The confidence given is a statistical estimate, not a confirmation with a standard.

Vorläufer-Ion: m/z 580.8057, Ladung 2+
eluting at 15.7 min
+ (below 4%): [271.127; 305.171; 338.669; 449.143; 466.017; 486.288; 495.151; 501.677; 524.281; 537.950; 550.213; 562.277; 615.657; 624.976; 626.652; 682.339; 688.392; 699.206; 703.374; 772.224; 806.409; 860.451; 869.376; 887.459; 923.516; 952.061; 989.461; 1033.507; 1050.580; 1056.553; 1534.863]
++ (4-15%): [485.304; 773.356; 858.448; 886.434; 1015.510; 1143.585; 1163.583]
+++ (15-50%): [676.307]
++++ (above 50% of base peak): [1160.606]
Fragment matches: y4 = 485.30, b5 = 676.31, b6 = 773.36, b7 = 886.43, a7 = 858.45, precursor = 1160.61
Candidates: {"RFEQDPIQK": "90%"}
Molecular formula: C51H81N15O16 | Calculated mass: 1159.5986 Da | Precursor error: -1.5 ppm | Cleavages seen: 3 of 8 | Neutral mass: 1159.597 Da | Order taken from the database: R1-D5, Q8-K9

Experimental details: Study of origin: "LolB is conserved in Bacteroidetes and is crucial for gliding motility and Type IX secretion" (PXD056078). Taxon: Flavobacterium johnsoniae. Protein cleavage by trypsin. Instrument of acquisition: timsTOF Pro.